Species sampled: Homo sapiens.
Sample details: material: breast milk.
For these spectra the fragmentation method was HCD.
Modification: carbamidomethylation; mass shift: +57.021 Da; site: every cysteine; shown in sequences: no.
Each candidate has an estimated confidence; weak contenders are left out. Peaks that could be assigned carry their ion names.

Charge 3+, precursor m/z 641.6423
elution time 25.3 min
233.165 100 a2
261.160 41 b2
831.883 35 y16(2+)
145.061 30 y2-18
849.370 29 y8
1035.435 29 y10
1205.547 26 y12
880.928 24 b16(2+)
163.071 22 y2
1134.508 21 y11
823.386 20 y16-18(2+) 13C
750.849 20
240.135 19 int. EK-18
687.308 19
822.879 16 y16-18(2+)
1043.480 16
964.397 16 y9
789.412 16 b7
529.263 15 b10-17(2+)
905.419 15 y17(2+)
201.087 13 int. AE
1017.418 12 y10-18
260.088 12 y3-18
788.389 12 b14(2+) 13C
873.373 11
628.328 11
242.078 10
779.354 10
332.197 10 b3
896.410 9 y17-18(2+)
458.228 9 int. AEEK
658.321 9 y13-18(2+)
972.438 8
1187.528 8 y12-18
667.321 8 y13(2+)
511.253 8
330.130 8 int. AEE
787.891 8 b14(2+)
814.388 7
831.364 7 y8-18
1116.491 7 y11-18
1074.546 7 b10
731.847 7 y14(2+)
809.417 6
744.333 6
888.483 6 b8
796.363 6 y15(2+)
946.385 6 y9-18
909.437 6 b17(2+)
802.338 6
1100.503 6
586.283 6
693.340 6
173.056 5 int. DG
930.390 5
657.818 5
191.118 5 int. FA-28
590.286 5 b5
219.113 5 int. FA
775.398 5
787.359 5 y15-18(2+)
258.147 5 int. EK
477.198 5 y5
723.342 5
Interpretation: LFAEEKAVADTRDQADGS
Estimated confidence: secure, 99%
Mods: none
Elemental formula: C80H127N23O32
Mass error: +1.7 ppm
From protein: Polymeric immunoglobulin receptor (PIGR, P01833)
Precursor neutral mass: 1921.905 Da
Stretches of unproven order: T11-D13, A15-D16